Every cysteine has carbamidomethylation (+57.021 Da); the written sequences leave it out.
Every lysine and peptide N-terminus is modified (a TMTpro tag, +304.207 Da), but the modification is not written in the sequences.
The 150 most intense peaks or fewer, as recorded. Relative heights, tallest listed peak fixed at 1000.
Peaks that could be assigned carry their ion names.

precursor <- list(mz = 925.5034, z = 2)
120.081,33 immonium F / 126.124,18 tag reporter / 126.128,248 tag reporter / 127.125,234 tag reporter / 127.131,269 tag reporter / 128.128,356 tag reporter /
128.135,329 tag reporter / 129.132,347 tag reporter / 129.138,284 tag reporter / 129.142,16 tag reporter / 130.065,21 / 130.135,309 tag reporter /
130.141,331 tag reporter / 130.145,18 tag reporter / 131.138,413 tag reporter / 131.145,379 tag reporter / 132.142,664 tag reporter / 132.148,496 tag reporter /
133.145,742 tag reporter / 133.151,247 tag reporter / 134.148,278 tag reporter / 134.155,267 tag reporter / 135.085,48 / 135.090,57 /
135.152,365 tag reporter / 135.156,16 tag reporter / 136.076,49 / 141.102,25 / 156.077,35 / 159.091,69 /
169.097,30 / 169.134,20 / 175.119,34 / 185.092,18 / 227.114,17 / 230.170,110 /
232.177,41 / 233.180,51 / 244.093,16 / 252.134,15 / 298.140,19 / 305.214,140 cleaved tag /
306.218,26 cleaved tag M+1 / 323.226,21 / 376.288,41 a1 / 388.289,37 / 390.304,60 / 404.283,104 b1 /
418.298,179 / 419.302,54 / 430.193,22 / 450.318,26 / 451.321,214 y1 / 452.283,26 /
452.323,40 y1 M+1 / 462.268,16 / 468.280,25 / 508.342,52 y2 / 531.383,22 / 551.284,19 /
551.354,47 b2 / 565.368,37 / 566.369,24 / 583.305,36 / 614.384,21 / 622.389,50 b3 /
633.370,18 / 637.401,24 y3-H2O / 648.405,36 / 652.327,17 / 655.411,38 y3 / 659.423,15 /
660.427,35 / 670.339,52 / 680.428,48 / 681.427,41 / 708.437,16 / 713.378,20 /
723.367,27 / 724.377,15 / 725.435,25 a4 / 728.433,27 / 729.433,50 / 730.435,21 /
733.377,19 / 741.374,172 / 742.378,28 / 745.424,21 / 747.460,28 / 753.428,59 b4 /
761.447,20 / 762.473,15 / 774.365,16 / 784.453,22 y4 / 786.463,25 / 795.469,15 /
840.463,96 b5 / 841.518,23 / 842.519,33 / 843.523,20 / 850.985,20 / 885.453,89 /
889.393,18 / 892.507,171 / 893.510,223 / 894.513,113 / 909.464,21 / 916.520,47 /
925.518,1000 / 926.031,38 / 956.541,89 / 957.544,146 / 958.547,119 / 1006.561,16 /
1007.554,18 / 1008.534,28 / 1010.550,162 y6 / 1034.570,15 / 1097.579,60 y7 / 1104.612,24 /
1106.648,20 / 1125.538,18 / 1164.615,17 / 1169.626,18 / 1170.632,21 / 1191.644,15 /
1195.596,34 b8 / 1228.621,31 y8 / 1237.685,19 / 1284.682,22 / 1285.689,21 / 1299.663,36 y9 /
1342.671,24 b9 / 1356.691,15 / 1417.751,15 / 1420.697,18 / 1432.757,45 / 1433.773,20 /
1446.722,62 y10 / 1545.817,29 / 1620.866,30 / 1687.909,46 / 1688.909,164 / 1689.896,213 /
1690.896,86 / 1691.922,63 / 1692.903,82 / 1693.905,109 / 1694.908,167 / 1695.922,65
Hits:
#1 VFAMSPEEFGK (0.99)
Modified residues: only the fixed ones | Molecular formula: C73[13C]14H134N14[15N]4O23S | Mass error: -1.0 ppm | Intensity explained: 58% | Protein match: Dematin (Dmtn, Q9WV69) | Residues: 379-389 | Species: Mus musculus | Observed mass: 1848.992 Da | Residues whose order the peaks leave open: P6-E7

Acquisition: The biological source of the sample is Mus musculus. Recorded for this sample: extract: streptavidin-enriched biotinylated proteins; fraction: fraction 8. Proteins were subjected to digestion with trypsin. Fragmentation technique: HCD.